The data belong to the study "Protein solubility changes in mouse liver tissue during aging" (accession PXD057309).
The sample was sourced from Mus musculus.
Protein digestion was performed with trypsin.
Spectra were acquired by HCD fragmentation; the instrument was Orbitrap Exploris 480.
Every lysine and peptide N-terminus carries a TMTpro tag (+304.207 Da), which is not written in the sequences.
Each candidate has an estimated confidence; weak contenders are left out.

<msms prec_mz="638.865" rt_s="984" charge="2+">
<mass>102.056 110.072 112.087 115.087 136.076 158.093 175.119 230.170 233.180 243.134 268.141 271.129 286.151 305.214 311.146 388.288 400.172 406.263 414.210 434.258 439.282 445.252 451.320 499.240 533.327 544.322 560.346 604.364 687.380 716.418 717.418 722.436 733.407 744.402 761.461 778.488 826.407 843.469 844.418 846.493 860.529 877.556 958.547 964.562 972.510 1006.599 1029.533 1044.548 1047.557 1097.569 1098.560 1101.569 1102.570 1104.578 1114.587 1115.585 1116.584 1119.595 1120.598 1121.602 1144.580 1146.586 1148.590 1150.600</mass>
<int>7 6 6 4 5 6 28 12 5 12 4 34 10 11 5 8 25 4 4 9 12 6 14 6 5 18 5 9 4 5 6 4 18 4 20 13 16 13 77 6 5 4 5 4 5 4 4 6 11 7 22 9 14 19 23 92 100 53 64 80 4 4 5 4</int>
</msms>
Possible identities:
1. EVAELQQR: 0.90
Modified residues: only the fixed ones | Elemental formula: C48[13C]7H94N14[15N]2O18 | Theoretical neutral mass: 1275.7108 Da | Intensity explained: 16% | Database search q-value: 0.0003 | Protein: Protein Hook homolog 2 (Hook2, Q7TMK6) | Residues: 272-279 | Taxon: Mus musculus | Order not shown by the fragments: none
Interpreted peaks: 102.056 [immonium E] | 112.087 [immonium R-NH3] | 158.093 [y1-NH3+] | 175.119 [y1+] | 286.151 [y2-NH3+] | 305.214 [whole tag] | 406.263 [a1+] | 414.210 [y3-NH3+] | 434.258 [b1+] | 533.327 [b2+] | 544.322 [y4+] | 604.364 [b3+] | 733.407 [b4+] | 744.402 [y6+] | 843.469 [y7+] | 846.493 [b5+]